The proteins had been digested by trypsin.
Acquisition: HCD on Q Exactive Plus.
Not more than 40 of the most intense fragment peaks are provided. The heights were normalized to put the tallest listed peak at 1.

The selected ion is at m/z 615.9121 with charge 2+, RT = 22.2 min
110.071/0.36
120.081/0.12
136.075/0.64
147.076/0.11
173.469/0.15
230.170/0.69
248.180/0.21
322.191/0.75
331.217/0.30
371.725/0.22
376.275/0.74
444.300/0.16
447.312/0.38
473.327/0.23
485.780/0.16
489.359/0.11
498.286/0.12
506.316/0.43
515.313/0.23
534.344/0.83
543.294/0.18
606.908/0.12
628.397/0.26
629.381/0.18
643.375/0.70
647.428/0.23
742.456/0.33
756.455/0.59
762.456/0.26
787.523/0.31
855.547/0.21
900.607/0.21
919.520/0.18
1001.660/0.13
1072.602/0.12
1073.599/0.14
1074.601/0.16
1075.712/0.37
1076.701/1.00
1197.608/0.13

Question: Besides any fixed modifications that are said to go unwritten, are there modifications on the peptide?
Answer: Yes, it bears a TMT 6/10/11-plex tag on the N-terminus and a TMT 6/10/11-plex tag on K8.

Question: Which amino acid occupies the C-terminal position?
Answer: Lysine, written K.

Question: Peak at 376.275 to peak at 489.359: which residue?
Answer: Measured gap 113.084 versus residue mass 113.084: a match to leucine or isoleucine (L/I).

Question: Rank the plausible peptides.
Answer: [+229.1629]-TLGGALIK[+229.1629] [0.99]

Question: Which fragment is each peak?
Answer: 230.170: tag ion | 331.217: b1 | 376.275: y1 | 444.300: b2 | 473.327: a3 | 489.359: y2 | 606.908: p-H2O²⁺ | 629.381: b5 | 787.523: y6 | 855.547: b7 | 900.607: y7

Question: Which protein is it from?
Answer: Isoamyl alcohol oxidase-like protein (CTHT_0064240, G0SEM1, Chaetomium thermophilum), residues 90 to 97.